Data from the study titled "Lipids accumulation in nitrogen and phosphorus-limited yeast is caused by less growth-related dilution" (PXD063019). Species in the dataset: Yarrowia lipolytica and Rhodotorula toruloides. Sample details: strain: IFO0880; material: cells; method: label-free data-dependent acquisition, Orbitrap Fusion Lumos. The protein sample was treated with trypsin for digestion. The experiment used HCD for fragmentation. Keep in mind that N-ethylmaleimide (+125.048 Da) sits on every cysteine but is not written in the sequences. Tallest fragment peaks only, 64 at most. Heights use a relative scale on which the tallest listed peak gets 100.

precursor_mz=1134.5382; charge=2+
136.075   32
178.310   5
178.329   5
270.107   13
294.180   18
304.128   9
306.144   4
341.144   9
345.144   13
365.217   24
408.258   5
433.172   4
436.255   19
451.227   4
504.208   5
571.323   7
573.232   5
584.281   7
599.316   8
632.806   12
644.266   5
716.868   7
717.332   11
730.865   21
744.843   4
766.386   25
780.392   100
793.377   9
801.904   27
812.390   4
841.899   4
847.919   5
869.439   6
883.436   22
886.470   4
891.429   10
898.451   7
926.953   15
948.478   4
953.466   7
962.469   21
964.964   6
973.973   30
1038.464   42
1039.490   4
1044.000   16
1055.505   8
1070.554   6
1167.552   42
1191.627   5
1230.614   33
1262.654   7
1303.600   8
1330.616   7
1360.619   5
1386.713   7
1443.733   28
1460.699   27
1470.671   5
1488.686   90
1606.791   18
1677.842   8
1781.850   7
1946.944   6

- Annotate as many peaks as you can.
  345.144 [y2 +YY], 780.392 [y7], 1230.614 [y12], 1386.713 [y13 +R], 1443.733 [y14 +G], 1606.791 [y15 +Y], 1677.842 [y16 +A], 1946.944 [y19 +PGD], 973.973 [y19^2], 1055.505 [y20^2 +Y], 1038.464 [b10], 1303.600 [b13 +PPA], 1360.619 [b14 +G], 1488.686 [b15 +Q], 744.843 [b15^2], 793.377 [b16^2 +P], 841.899 [b17^2 +P], 1781.850 [b18 +V], 891.429 [b18^2], 926.953 [b19^2 +A], 962.469 [b20^2 +A], 1044.000 [b21^2 +Y], 964.964 [y19-H2O^2], 304.128 [b3-H2O], 573.232 [b6-H2O], 644.266 [b7-H2O], 1470.671 [b15-H2O], 953.466 [b20-H2O^2], 1460.699 [a15], 270.107 [PGD internal], 294.180 [PPV internal], 306.144 [AAY internal], 341.144 [PGDA internal], 365.217 [PPVA internal], 433.172 [YPGD internal], 436.255 [PPVAA internal], 451.227 [PPAGQ internal], 504.208 [PGDAY internal], 599.316 [PPVAAY internal], 136.075 [immonium Y]

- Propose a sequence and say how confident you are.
  ASYPGDAYGRPPAGQPPVAAYY, very strong

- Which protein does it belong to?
  Uncharacterized protein (FGENESH: predicted gene_7.277, A0A0K3CLE9, Rhodotorula toruloides), residues 60 to 81.